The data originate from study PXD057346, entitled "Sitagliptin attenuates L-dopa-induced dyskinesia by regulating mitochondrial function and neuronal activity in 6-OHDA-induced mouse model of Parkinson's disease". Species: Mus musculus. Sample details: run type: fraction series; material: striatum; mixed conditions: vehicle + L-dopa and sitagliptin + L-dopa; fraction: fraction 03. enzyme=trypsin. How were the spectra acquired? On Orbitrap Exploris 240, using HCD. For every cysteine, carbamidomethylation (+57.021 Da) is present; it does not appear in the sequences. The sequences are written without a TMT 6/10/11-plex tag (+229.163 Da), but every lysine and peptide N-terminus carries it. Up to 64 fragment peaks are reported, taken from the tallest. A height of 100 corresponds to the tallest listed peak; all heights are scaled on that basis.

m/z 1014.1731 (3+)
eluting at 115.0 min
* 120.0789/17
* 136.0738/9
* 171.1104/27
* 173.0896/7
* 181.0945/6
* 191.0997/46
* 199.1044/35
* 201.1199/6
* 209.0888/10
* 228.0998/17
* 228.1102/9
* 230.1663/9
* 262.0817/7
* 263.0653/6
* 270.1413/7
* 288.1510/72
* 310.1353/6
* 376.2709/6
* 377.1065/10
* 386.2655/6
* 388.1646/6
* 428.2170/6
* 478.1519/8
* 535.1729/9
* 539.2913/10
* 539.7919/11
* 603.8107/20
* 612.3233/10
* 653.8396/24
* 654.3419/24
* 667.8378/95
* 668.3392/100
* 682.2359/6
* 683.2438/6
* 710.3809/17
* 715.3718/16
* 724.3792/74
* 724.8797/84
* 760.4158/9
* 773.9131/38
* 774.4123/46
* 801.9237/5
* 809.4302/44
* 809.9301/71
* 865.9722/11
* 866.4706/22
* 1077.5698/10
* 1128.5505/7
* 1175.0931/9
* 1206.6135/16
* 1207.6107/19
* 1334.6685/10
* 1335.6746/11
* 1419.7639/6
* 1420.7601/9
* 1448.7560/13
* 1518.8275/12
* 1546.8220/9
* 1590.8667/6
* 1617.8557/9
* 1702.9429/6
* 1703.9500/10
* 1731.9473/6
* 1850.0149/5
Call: RNIATYEEQLVALFGTNM(ox)DIVEPTA
ID confidence: fairly high, 90%
Other candidates: nothing close
Modifications: oxidation on M18
Molecular formula: C131[13C]4H215N32[15N]O44S
Cleavages seen: 10 of 24
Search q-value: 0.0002
Organism: Mus musculus
Peak identities: 191.0997 y_2, 288.1510 y_3, 386.2655 b_1, 1077.5698 b_7, 539.2913 b_7++, 1206.6135 b_8, 603.8107 b_8++, 1334.6685 b_9, 667.8378 b_9++, 724.3792 b_10++, 1546.8220 b_11, 773.9131 b_11++, 1617.8557 b_12, 809.4302 b_12++, 865.9722 b_13++, 173.0896 y_2-H2O, 270.1413 y_3-H2O, 715.3718 b_10-H2O++, 1518.8275 a_11, 171.1104 int VA, 181.0945 int PT-H2O, 199.1044 int PT, 262.0817 int NM(ox), 263.0653 int M(ox)D, 377.1065 int NM(ox)D, 478.1519 int TNM(ox)D, 120.0789 immonium F, 136.0738 immonium Y, 230.1663 cleaved tag, 539.7919 b_7++ M+1, 668.3392 b_9++ M+1, 724.8797 b_10++ M+1, 774.4123 b_11++ M+1, 809.9301 b_12++ M+1, 866.4706 b_13++ M+1, 1207.6107 b_8 M+1, 1335.6746 b_9 M+1